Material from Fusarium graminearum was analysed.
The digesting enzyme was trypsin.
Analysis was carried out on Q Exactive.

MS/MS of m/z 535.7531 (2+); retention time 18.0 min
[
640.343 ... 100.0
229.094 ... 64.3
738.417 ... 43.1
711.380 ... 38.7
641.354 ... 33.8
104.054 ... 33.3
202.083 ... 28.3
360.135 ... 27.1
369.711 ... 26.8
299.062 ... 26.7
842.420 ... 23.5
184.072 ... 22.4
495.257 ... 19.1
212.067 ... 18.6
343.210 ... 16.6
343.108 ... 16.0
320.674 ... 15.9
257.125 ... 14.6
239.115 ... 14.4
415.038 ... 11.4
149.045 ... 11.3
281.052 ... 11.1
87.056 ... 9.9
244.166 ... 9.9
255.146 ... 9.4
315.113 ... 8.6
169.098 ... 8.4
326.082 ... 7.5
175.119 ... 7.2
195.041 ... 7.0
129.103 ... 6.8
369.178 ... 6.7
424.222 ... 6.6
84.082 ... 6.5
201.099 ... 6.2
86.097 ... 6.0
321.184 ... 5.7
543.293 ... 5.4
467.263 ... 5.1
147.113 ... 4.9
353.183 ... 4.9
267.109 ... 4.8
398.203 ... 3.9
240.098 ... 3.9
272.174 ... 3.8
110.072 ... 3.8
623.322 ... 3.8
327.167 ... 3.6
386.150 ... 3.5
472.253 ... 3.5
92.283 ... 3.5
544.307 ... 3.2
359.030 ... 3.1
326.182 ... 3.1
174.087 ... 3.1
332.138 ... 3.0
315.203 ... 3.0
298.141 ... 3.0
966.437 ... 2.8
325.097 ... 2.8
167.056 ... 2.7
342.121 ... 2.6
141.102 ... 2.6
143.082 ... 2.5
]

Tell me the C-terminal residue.
R, arginine.

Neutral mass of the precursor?
It is 1069.492 Da, since (m/z − 1.00728) × 2 gives that value.

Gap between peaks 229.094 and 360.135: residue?
The step is 131.041; methionine (M) has residue mass 131.040 and matches it.

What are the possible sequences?
#1 NNMAPAEAPR [very likely, 90%]

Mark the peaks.
y6 at 640.343; b2 at 229.094; y7 at 711.380; Imm-M at 104.054; b3 at 360.135; y8 at 842.420; b2-NH3 at 212.067; y3 at 343.210; b3-NH3 at 343.108; y6++ at 320.674; a1 at 87.056; y2-NH3 at 255.146; internal-AP at 169.098; y1 at 175.119; internal-APAE at 369.178; a2 at 201.099; y5 at 543.293; y2 at 272.174; y6-NH3 at 623.322; y4 at 472.253; y3-NH3 at 326.182; a3 at 332.138; internal-PAE at 298.141; b3-H2O at 342.121; internal-AP-CO at 141.102

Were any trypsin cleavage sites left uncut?
Zero missed sites.

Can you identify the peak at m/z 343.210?
Assignment for m/z 343.210: y3, i.e. the last 3 residues (APR), charge 1+.